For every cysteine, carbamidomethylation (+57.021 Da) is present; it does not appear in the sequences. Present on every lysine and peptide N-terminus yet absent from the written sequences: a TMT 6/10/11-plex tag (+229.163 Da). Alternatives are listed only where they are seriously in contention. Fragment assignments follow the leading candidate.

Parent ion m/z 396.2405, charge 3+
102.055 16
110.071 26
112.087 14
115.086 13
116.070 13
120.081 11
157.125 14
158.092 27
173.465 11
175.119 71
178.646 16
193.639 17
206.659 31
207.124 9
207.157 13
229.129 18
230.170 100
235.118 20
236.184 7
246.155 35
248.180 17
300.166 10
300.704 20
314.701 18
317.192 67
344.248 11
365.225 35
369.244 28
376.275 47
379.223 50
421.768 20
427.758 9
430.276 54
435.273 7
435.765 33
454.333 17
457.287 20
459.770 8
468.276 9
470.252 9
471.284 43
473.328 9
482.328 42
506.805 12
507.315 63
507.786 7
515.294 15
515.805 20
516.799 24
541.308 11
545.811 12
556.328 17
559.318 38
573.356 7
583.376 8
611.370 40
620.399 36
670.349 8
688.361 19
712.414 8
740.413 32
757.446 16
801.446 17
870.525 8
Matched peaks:
ion	m/z
y1 +R	175.12
y2 +A	246.16
y3 +A	317.19
y4 +L	430.28
y5 +E	559.32
y6 +E	688.36
y7 +I	801.45
b1^2 +R	193.64
b3^2 +IE	314.70
b4 +E	757.45
b4^2	379.22
b5 +L	870.53
b5^2	435.77
b6^2 +A	471.28
b7^2 +A	506.81
y1-NH3	158.09
y2-NH3	229.13
y3-NH3	300.17
y5-H2O	541.31
y6-H2O	670.35
b2-NH3	482.33
b3-NH3	611.37
b4-NH3	740.41
immonium E	102.06
immonium R-NH3	112.09
tag ion	230.17
First choice: RIEELAAR
Match confidence: 50%
Not ruled out: RLEELAAR, 50%
Observed mass: 1185.700 Da

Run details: The specimen is from Thermochaetoides thermophila. Experimental condition: strain: CGMCC 3.17990; material: mycelium; medium: CCM medium; time: 3 days growth; temperature: 30, 50 and 55 °C mixed in one TMT set; fraction: 4. The peptides come from proteins digested with trypsin. Acquisition: HCD on Q Exactive Plus.